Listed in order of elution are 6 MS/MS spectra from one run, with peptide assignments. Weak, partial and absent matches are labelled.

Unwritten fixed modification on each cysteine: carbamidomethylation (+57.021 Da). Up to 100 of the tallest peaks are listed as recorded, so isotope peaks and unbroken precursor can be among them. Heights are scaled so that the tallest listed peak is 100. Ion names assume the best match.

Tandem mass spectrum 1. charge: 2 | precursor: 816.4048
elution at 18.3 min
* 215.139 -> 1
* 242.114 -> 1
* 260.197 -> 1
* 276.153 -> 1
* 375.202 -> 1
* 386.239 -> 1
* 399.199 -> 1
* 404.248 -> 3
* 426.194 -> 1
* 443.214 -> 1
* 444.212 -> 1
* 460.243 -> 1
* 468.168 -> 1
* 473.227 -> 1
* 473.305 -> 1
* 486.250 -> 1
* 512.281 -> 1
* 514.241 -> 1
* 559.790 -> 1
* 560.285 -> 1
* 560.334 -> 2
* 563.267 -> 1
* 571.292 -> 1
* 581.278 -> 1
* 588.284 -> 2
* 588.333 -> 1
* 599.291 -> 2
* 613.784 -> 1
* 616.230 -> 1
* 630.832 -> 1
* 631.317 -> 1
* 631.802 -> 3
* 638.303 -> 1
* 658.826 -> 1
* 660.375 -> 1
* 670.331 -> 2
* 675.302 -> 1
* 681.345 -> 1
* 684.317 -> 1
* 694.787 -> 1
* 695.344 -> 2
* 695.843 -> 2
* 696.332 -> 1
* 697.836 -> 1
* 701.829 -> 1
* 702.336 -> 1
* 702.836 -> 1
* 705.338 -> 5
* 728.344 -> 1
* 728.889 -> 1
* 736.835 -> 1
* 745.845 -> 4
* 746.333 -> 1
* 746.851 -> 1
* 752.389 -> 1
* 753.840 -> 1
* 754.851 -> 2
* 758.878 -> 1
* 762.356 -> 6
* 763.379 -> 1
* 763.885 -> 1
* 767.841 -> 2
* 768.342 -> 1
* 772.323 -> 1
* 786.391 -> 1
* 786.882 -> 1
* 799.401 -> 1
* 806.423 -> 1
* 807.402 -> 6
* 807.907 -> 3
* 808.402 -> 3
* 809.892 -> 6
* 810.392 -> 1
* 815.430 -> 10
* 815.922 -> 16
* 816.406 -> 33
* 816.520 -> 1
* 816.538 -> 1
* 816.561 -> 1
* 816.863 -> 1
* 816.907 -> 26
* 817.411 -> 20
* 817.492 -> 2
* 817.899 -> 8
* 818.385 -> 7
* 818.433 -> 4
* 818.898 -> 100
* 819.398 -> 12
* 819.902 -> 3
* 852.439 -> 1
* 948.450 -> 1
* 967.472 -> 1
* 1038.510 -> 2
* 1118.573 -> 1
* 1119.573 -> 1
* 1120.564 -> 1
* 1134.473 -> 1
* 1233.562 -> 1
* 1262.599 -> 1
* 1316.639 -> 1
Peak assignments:
* 260.197 = y2
* 473.305 = y4
* 588.333 = y5
* 1118.573 = y10
* 559.790 = y10^2
* 630.832 = y12^2
* 695.344 = y13^2
* 443.214 = b4
* 514.241 = b5
* 215.139 = a2
* 807.402 = precursor-H2O^2
* 816.406 = precursor^2
* 695.843 = y13^2 isotope
* 807.907 = precursor-H2O^2 isotope
* 808.402 = precursor-H2O^2 2nd isotope
* 1119.573 = y10 isotope
Plausible peptides: {"EIEAATADDKN(deam)NVLK": 0.20, "EIEAATADDKNN(deam)VLK": 0.20, "other": 0.60}
Observed mass: 1630.795 Da

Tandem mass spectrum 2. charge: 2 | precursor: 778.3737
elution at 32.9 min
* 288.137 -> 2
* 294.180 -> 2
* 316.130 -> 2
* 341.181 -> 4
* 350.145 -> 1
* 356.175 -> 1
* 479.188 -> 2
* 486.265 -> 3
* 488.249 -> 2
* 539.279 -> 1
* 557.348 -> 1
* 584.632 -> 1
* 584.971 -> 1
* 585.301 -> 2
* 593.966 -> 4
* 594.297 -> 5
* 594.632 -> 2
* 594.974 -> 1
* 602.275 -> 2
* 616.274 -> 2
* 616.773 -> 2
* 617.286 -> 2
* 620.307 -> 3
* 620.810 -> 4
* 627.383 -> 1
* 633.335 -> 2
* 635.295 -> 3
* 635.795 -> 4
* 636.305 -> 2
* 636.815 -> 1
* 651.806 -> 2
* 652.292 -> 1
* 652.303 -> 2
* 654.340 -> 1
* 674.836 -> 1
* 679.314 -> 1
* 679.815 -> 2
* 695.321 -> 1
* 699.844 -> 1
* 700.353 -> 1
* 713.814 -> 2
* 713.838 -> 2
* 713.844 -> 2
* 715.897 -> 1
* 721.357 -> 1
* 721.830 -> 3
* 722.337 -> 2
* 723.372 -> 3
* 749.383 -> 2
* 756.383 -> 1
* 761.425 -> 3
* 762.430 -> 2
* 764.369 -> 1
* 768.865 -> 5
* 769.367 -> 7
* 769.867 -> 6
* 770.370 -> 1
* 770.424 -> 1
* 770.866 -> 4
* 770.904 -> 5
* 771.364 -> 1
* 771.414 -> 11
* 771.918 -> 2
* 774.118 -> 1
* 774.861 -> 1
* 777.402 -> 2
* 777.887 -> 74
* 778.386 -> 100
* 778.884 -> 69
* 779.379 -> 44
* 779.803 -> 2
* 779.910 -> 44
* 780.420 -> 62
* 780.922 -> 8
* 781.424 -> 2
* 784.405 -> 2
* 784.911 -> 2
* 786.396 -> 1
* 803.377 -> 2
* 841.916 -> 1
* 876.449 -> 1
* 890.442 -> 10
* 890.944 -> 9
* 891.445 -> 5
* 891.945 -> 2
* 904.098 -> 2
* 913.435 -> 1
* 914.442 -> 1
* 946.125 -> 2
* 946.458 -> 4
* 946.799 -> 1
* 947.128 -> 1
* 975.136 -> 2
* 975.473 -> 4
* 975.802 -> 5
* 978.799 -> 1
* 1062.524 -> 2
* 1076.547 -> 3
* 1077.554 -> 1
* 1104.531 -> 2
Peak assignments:
* 486.265 = y4
* 633.335 = y5
* 761.425 = y6
* 1076.547 = y8
* 620.307 = y9^2
* 316.130 = b2
* 479.188 = b3
* 288.137 = a2
* 768.865 = precursor-H2O^2
* 769.367 = precursor-NH3^2
* 620.810 = y9^2 isotope
* 762.430 = y6 isotope
* 769.867 = precursor-NH3^2 isotope
* 770.370 = precursor-NH3^2 2nd isotope
* 1077.554 = y8 isotope
Plausible peptides: {"EWYWEKFPQNK isolated at M+1": 0.55, "other": 0.45}
Observed mass: 1554.733 Da (M+1 peak)

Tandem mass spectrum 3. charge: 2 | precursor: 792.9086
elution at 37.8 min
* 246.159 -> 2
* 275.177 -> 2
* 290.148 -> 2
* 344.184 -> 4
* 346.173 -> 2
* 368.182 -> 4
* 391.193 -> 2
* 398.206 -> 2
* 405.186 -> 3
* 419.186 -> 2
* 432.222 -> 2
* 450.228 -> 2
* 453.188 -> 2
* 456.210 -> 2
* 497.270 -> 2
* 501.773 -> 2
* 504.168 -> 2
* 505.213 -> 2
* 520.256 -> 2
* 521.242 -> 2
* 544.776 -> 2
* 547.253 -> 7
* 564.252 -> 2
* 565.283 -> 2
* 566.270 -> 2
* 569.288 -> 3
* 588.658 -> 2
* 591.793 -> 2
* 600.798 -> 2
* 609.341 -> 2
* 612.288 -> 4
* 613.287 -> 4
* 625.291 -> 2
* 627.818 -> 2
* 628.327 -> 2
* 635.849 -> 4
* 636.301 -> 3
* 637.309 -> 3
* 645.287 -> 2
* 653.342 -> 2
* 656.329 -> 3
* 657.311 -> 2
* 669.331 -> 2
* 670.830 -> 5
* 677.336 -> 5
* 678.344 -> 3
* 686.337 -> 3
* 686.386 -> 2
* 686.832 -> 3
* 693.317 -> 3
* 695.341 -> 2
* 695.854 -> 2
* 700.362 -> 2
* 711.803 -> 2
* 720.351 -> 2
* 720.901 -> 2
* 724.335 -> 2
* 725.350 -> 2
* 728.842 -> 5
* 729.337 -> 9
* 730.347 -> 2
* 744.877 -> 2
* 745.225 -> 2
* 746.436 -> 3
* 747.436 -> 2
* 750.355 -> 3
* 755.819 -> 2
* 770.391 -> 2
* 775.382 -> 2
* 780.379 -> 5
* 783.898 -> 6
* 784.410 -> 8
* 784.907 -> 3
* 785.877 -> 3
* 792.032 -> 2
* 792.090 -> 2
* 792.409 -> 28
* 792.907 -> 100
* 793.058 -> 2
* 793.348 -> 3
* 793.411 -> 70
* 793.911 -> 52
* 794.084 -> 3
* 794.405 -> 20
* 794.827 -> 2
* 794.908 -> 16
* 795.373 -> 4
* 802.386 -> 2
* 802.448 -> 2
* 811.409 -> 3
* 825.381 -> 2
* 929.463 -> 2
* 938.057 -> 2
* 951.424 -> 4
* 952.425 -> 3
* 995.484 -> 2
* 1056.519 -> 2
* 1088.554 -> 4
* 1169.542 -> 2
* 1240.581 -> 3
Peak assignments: none made
Plausible peptides: not identified
Observed mass: 1583.803 Da

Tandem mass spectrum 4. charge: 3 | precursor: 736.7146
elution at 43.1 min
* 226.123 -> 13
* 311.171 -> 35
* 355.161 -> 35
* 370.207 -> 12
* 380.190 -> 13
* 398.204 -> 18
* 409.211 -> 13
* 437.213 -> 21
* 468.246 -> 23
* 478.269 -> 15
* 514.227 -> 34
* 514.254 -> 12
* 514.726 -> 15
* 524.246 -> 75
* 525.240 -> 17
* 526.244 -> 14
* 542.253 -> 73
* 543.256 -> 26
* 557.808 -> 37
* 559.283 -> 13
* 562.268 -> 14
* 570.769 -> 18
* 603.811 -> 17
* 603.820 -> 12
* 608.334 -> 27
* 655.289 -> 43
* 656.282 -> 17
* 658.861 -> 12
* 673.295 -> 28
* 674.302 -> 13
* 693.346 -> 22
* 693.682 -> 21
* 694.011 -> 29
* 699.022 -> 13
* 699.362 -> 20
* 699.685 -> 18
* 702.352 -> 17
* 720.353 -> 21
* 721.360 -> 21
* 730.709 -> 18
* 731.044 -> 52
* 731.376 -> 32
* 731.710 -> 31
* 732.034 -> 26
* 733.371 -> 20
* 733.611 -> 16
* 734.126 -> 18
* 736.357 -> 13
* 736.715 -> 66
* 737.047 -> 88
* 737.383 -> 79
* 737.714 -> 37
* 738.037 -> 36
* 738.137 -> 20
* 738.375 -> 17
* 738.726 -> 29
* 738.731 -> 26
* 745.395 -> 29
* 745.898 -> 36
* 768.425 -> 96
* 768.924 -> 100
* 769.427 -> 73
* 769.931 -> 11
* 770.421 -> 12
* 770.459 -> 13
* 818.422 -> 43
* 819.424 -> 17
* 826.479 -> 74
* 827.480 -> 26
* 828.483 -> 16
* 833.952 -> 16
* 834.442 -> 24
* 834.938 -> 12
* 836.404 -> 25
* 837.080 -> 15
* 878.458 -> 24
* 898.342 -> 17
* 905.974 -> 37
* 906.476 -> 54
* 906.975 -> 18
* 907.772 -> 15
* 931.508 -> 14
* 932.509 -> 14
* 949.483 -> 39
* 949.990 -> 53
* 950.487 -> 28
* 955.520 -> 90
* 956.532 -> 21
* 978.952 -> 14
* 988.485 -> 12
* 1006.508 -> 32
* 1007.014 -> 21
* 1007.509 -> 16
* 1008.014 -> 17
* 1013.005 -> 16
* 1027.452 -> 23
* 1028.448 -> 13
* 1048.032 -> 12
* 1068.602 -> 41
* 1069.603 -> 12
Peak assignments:
* 826.479 = y7
* 955.520 = y8
* 478.269 = y8^2
* 1068.602 = y9
* 768.425 = y13^2
* 833.952 = y14^2
* 905.974 = y16^2
* 949.483 = y17^2
* 1006.508 = y18^2
* 311.171 = b3
* 398.204 = b4
* 542.253 = b6
* 673.295 = b7
* 1027.452 = b10
* 380.190 = b4-H2O
* 437.213 = b5-H2O
* 524.246 = b6-H2O
* 525.240 = b6-NH3
* 655.289 = b7-H2O
* 656.282 = b7-NH3
* 370.207 = a4
* 730.709 = precursor-H2O^3
* 731.044 = precursor-NH3^3
* 736.715 = precursor^3
* 355.161 = internal PQE
* 468.246 = internal PQEI
* 543.256 = b6 isotope
* 674.302 = b7 isotope
* 731.376 = precursor-NH3^3 isotope
* 731.710 = precursor-NH3^3 2nd isotope
* 737.047 = precursor^3 isotope
* 737.383 = precursor^3 2nd isotope
* 737.714 = precursor^3 3rd isotope
* 768.924 = y13^2 isotope
* 769.427 = y13^2 2nd isotope
* 769.931 = y13^2 3rd isotope
* 827.480 = y7 isotope
* 828.483 = y7 2nd isotope
* 906.476 = y16^2 isotope
* 906.975 = y16^2 2nd isotope
* 949.990 = y17^2 isotope
* 950.487 = y17^2 2nd isotope
* 956.532 = y8 isotope
* 1007.014 = y18^2 isotope
* 1007.509 = y18^2 2nd isotope
* 1008.014 = y18^2 3rd isotope
* 1028.448 = b10 isotope
* 1069.603 = y9 isotope
Plausible peptides: {"(+26)-IGNSGSMPQEIIEGFAYLKK": 0.35, "other": 0.65}
Observed mass: 2207.122 Da

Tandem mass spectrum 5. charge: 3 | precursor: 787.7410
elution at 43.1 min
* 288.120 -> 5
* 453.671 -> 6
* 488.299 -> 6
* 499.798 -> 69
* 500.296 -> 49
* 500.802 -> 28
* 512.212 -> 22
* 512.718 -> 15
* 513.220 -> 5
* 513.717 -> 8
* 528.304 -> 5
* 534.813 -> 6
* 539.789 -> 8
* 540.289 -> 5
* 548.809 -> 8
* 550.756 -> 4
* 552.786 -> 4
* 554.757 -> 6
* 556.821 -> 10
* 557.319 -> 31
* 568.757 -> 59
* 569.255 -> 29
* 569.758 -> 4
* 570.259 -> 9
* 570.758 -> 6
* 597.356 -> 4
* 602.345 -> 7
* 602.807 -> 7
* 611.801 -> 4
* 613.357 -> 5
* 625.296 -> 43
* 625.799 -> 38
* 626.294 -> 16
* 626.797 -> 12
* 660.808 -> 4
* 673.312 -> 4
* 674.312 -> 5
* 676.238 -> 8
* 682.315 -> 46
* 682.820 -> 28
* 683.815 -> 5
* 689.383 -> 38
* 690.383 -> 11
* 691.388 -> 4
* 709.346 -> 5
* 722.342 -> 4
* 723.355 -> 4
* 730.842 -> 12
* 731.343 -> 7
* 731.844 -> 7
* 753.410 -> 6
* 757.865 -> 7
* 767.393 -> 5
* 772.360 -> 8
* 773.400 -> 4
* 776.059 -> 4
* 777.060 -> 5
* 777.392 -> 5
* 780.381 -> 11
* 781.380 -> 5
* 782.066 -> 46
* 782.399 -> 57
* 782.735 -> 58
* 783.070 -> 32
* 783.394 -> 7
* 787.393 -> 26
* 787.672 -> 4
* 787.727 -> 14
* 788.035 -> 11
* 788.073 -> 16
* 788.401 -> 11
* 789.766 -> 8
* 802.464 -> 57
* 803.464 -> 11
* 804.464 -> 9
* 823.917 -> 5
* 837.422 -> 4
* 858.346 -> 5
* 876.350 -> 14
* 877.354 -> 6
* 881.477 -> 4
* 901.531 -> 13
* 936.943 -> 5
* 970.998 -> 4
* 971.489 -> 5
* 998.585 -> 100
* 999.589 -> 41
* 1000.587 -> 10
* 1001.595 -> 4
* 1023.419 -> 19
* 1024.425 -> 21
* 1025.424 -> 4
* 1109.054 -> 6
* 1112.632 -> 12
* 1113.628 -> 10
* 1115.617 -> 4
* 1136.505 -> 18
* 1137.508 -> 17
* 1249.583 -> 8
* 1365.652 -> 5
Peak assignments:
* 602.345 = y5
* 689.383 = y6
* 802.464 = y7
* 901.531 = y8
* 998.585 = y9
* 499.798 = y9^2
* 1112.632 = y10
* 556.821 = y10^2
* 613.357 = y11^2
* 676.238 = b5
* 876.350 = b7
* 1023.419 = b8
* 512.212 = b8^2
* 1136.505 = b9
* 568.757 = b9^2
* 1249.583 = b10
* 625.296 = b10^2
* 682.315 = b11^2
* 730.842 = b12^2
* 780.381 = b13^2
* 858.346 = b7-H2O
* 673.312 = b11-H2O^2
* 722.342 = b12-NH3^2
* 782.066 = precursor-NH3^3
* 500.296 = y9^2 isotope
* 500.802 = y9^2 2nd isotope
* 512.718 = b8^2 isotope
* 513.220 = b8^2 2nd isotope
* 569.255 = b9^2 isotope
* 569.758 = b9^2 2nd isotope
* 625.799 = b10^2 isotope
* 682.820 = b11^2 isotope
* 690.383 = y6 isotope
* 691.388 = y6 2nd isotope
* 731.343 = b12^2 isotope
* 731.844 = b12^2 2nd isotope
* 782.399 = precursor-NH3^3 isotope
* 782.735 = precursor-NH3^3 2nd isotope
* 783.070 = precursor-NH3^3 3rd isotope
* 803.464 = y7 isotope
* 804.464 = y7 2nd isotope
* 877.354 = b7 isotope
* 999.589 = y9 isotope
* 1000.587 = y9 2nd isotope
* 1001.595 = y9 3rd isotope
* 1024.425 = b8 isotope
* 1025.424 = b8 2nd isotope
* 1113.628 = y10 isotope
* 1137.508 = b9 isotope
Plausible peptides: {"MN(deam)HYETVFILNPVLSEVQVK": 0.95}
Molecular formula: C108H169N25O32S; Precursor error: -3.2 ppm; Share of listed intensity explained: 75%; Bonds covered: 10 of 19; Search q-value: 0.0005; Observed mass: 2360.201 Da

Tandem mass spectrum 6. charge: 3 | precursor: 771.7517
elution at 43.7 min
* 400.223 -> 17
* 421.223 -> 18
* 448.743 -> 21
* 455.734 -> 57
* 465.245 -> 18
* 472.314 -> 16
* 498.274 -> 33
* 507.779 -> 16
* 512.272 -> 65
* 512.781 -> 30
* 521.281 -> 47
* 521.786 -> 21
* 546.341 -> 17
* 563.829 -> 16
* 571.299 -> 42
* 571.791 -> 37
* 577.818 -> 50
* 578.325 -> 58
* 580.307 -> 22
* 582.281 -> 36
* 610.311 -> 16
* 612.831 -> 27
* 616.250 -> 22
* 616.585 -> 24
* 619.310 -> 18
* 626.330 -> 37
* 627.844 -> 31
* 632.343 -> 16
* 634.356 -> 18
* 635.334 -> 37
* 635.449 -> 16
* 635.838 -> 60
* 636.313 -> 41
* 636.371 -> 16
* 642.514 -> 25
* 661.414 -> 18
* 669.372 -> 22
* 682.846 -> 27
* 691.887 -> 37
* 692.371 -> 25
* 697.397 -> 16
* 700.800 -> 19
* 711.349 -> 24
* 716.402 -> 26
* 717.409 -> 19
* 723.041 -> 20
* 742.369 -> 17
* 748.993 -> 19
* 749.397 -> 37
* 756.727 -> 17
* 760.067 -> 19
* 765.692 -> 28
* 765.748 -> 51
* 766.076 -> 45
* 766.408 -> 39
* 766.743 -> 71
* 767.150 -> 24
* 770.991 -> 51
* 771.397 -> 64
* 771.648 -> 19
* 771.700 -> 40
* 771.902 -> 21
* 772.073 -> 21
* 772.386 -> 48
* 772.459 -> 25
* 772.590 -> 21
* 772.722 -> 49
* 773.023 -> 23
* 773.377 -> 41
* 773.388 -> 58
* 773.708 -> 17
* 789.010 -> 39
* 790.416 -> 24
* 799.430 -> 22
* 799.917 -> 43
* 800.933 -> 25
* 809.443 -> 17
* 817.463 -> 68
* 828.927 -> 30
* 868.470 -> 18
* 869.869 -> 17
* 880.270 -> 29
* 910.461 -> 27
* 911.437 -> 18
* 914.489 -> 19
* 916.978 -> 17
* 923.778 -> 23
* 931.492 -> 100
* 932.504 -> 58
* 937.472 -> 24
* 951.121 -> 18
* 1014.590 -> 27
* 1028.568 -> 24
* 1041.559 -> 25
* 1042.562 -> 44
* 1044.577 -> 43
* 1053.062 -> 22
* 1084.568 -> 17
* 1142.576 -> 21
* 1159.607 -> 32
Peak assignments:
* 716.402 = y6
* 817.463 = y7
* 931.492 = y8
* 1044.577 = y9
* 1159.607 = y10
* 580.307 = y10^2
* 1028.568 = y19^2
* 421.223 = b9^2
* 1041.559 = b11
* 521.281 = b11^2
* 577.818 = b12^2
* 635.334 = b13^2
* 691.887 = b14^2
* 799.430 = b16^2
* 400.223 = y7-H2O^2
* 914.489 = y8-NH3
* 1142.576 = y10-NH3
* 571.299 = y10-H2O^2
* 571.791 = y10-NH3^2
* 627.844 = y11-H2O^2
* 1084.568 = y20-NH3^2
* 910.461 = b10-H2O
* 911.437 = b10-NH3
* 455.734 = b10-H2O^2
* 512.272 = b11-H2O^2
* 626.330 = b13-H2O^2
* 790.416 = b16-H2O^2
* 765.748 = precursor-H2O^3
* 521.786 = b11^2 isotope
* 717.409 = y6 isotope
* 766.076 = precursor-H2O^3 isotope
* 766.408 = precursor-H2O^3 2nd isotope
* 766.743 = precursor-H2O^3 3rd isotope
* 932.504 = y8 isotope
Plausible peptides: {"GAEN(deam)GKVIASLIDLNTGNVLWK": 0.75, "other": 0.25}
Observed mass: 2312.233 Da

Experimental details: Species sampled: Flavobacterium sp. F52. Sample conditions: strain: DSM2064 (UW101); material: whole cells; medium: minimal A medium with glucose. Protease: trypsin. Instrument | Orbitrap Fusion.